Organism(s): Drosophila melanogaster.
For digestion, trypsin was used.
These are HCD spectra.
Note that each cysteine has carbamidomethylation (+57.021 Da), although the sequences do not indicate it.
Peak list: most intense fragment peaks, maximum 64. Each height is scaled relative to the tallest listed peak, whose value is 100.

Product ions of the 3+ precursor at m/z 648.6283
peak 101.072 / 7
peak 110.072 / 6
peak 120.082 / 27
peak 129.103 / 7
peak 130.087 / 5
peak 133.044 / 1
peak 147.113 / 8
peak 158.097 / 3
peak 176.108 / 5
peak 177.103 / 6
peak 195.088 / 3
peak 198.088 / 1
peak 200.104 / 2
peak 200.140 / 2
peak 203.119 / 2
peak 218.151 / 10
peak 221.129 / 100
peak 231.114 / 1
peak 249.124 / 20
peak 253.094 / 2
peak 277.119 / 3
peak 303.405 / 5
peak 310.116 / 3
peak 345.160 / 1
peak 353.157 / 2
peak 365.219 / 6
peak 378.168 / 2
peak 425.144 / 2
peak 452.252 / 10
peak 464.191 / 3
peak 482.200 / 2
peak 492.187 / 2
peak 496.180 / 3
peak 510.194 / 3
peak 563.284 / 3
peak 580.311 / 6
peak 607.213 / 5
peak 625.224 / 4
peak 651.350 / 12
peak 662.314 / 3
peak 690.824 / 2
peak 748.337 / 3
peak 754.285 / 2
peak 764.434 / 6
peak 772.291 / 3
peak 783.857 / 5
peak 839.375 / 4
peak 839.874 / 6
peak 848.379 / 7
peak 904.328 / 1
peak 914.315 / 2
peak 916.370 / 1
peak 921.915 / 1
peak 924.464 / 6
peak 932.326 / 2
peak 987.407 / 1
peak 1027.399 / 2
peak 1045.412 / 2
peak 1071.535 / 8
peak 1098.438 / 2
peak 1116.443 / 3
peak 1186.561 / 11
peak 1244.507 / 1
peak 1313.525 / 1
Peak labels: y1 = 147.113; y2 = 218.151; y3 = 365.219; y4 = 452.252; y5 = 580.311; y6 = 651.350; y7 = 764.434; y8 = 924.464; y9 = 1071.535; y10 = 1186.561; y11++ = 662.314; y12++ = 690.824; y13++ = 748.337; y14++ = 783.857; y15++ = 848.379; y16++ = 921.915; b2 = 249.124; b3 = 378.168; y1-H2O = 129.103; y1-NH3 = 130.087; y2-H2O = 200.140; y5-NH3 = 563.284; y15-H2O++ = 839.375; y15-NH3++ = 839.874; b2-H2O = 231.114; a2 = 221.129; int GH = 195.088; int AQ = 200.104; int HD = 253.094; int FE = 277.119; int DGH = 310.116; int CLA = 345.160; int DGHD = 425.144; imm Q = 101.072; imm H = 110.072; imm F = 120.082; imm C(cam) = 133.044
Sequence: TFEADGHDFCLAQSFAK
Estimated probability: 0.99
Error: +5.7 ppm
Share of listed intensity explained: 81%
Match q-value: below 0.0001
Order not shown by the fragments: none